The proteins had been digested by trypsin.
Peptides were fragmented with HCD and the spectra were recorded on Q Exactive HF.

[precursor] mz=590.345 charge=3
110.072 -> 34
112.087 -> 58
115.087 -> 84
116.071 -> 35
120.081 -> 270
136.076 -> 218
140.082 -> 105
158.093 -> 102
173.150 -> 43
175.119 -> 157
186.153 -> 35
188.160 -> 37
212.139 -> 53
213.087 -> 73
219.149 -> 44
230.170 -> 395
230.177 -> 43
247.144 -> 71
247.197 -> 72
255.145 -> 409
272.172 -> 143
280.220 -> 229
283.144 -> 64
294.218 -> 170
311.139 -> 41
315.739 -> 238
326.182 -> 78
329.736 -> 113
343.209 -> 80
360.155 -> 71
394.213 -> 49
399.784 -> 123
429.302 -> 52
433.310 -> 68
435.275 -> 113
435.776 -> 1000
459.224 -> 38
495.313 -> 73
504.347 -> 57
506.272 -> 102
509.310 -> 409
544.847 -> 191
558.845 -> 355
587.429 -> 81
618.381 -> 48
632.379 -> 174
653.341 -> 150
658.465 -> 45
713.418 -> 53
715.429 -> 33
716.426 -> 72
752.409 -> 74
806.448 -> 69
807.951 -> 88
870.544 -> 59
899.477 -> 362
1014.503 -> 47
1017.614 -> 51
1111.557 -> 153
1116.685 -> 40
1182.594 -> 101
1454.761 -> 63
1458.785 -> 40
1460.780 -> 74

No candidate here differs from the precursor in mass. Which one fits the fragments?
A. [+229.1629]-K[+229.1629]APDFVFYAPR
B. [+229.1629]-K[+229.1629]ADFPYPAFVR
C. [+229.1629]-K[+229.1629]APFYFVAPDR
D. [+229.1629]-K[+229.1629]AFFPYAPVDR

It is A, [+229.1629]-K[+229.1629]APDFVFYAPR. b and y ions matched in the spectrum: 21 for A, 10 for B, 8 for C and 7 for D.

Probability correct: 99%
Peak annotations:
b4²⁺ 435.78
y2-NH3 255.15
b5²⁺ 509.31
whole tag 230.17
y7 899.48
b6²⁺ 558.85
immonium F 120.08
immonium Y 136.08
b7²⁺ 632.38
b1²⁺ 294.22
y1 175.12
y9 1111.56
y5 653.34
y2 272.17
b2²⁺ 329.74
y1-NH3 158.09
y4 506.27
y10 1182.59
b1 587.43
y3 343.21
y3-NH3 326.18
y6 752.41
int. PD 213.09
int. FV 247.14
int. PDF 360.16
int. FY-CO 283.14
b4 870.54
immonium R-NH3 112.09
b5 1017.61
int. FVF 394.21
y8 1014.50
b2 658.47
int. FV-CO 219.15
int. FY 311.14
b6 1116.69
int. PDFV 459.22